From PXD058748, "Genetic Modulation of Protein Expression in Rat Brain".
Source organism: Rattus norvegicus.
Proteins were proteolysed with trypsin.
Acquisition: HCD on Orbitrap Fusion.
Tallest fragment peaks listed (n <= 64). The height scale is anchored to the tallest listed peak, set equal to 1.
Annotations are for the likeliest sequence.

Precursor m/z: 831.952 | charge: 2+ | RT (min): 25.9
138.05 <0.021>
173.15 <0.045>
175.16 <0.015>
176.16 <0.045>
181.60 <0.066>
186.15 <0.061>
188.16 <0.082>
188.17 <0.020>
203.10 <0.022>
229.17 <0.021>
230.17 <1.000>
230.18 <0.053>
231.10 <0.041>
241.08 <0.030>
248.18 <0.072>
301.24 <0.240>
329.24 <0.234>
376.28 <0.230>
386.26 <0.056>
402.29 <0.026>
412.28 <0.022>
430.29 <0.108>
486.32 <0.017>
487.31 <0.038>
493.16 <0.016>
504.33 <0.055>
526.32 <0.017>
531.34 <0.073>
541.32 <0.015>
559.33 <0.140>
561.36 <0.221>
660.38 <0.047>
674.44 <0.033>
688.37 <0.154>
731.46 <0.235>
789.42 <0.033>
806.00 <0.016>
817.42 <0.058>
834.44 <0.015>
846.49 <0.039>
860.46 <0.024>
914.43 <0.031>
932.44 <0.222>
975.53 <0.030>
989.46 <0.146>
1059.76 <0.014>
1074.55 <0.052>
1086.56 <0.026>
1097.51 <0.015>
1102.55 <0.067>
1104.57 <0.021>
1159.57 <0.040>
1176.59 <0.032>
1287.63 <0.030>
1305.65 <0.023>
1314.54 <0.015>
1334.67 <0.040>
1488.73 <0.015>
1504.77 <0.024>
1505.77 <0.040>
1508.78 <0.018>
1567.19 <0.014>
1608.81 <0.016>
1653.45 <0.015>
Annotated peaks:
  376.28 y1 +K(tmt)
  504.33 y2 +Q
  561.36 y3 +G
  674.44 y4 +L
  731.46 y5 +G
  846.49 y6 +D
  975.53 y7 +E
  1104.57 y8 +E
  1334.67 y10 +TE
  329.24 b1 +(tmt)-V
  430.29 b2 +T
  559.33 b3 +E
  688.37 b4 +E
  817.42 b5 +E
  932.44 b6 +D
  989.46 b7 +G
  1102.55 b8 +L
  1159.57 b9 +G
  1287.63 b10 +Q
  486.32 y2-H2O
  487.31 y2-NH3
  1086.56 y8-H2O
  412.28 b2-H2O
  541.32 b3-H2O
  914.43 b6-H2O
  301.24 a1
  402.29 a2
  531.34 a3
  660.38 a4
  789.42 a5
  1074.55 a8
  203.10 internal TE-CO
  231.10 internal TE
  230.17 cleaved tag
Call: (tmt)-VTEEEDGLGQK(tmt)
Estimated probability: 99%
Next best: none found
Molecular formula: C65[13C]8H121N15[15N]2O26
Matched intensity: 81%
Backbone bonds with an ion: 10 of 10
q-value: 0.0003
Source protein: RCSD domain containing 1 (Rcsd1, A0A8I5YCC4)
Taxon: Rattus norvegicus
Measured neutral mass: 1661.889 Da
Stretches of unproven order: none